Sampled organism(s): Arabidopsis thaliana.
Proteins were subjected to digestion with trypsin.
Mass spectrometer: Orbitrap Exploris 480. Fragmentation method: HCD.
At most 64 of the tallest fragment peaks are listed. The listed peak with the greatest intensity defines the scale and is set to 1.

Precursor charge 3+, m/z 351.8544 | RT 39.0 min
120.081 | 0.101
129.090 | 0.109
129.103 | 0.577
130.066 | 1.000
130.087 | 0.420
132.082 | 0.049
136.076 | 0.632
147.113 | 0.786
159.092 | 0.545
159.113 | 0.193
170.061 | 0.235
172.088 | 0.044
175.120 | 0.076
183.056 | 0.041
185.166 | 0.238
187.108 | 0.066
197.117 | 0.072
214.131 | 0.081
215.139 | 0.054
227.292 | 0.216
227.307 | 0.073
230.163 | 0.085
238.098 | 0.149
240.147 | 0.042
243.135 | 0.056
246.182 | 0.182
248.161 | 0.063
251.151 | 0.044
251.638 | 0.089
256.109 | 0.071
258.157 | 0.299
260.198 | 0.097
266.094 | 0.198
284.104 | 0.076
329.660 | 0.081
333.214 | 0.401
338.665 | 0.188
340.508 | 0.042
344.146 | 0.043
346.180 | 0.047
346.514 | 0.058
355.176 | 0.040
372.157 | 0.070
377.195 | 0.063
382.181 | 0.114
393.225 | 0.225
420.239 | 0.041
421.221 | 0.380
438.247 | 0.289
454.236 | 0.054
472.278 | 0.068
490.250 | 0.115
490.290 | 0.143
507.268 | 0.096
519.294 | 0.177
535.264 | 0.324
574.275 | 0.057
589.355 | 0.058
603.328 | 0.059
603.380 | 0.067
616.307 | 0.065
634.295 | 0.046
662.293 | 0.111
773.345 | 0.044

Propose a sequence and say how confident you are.
RTYNWSVK (near certain)

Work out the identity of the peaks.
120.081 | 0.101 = none
129.090 | 0.109 = none
129.103 | 0.577 = y1-H2O
130.066 | 1.000 = none
130.087 | 0.420 = y1-NH3
132.082 | 0.049 = none
136.076 | 0.632 = imm(Y)
147.113 | 0.786 = y1
159.092 | 0.545 = imm(W)
159.113 | 0.193 = internal SV-CO
170.061 | 0.235 = none
172.088 | 0.044 = none
175.120 | 0.076 = none
183.056 | 0.041 = none
185.166 | 0.238 = none
187.108 | 0.066 = internal SV
197.117 | 0.072 = none
214.131 | 0.081 = none
215.139 | 0.054 = none
227.292 | 0.216 = none
227.307 | 0.073 = none
230.163 | 0.085 = a2
238.098 | 0.149 = none
240.147 | 0.042 = b2-H2O
243.135 | 0.056 = none
246.182 | 0.182 = y2
248.161 | 0.063 = none
251.151 | 0.044 = none
251.638 | 0.089 = y4-NH3++
256.109 | 0.071 = none
258.157 | 0.299 = b2
260.198 | 0.097 = none
266.094 | 0.198 = none
284.104 | 0.076 = none
329.660 | 0.081 = none
333.214 | 0.401 = y3
338.665 | 0.188 = none
340.508 | 0.042 = none
344.146 | 0.043 = none
346.180 | 0.047 = precursor-NH3+++
346.514 | 0.058 = precursor-NH3+++ iso1
355.176 | 0.040 = none
372.157 | 0.070 = none
377.195 | 0.063 = none
382.181 | 0.114 = none
393.225 | 0.225 = a3
420.239 | 0.041 = none
421.221 | 0.380 = b3
438.247 | 0.289 = none
454.236 | 0.054 = none
472.278 | 0.068 = none
490.250 | 0.115 = none
490.290 | 0.143 = none
507.268 | 0.096 = a4
519.294 | 0.177 = y4
535.264 | 0.324 = b4
574.275 | 0.057 = none
589.355 | 0.058 = none
603.328 | 0.059 = none
603.380 | 0.067 = none
616.307 | 0.065 = y5-NH3
634.295 | 0.046 = none
662.293 | 0.111 = none
773.345 | 0.044 = none

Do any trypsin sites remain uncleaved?
After R1; 1 in total.

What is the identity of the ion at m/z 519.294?
The peak at m/z 519.294 is y4: the last 4 residues (WSVK), charge 1+.